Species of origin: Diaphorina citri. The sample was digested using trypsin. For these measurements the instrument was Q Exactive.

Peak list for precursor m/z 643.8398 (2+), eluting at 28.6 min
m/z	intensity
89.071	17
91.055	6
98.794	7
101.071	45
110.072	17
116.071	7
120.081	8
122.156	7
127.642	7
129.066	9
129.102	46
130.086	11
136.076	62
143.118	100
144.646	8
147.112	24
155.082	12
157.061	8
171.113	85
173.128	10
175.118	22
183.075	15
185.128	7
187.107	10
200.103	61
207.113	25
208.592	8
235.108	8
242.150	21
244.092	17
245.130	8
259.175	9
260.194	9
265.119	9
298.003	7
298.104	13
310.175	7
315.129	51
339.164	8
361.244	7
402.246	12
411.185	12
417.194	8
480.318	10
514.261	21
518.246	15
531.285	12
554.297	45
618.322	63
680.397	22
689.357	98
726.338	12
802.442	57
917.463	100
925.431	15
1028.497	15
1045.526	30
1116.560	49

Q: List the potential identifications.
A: {"AVAQDLASENIR": "99%"}

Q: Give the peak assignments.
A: y_1 (175.118), y_3 (402.246), y_4 (531.285), y_5 (618.322), y_6 (689.357), y_7 (802.442), y_8 (917.463), y_9 (1045.526), y_10 (1116.560), b_2 (171.113), b_3 (242.150), y_4-17 (514.261), y_9-17 (1028.497), a_2 (143.118), int LA (185.128), int AQ (200.103), int QD (244.092), int AQD (315.129), Q immonium (101.071)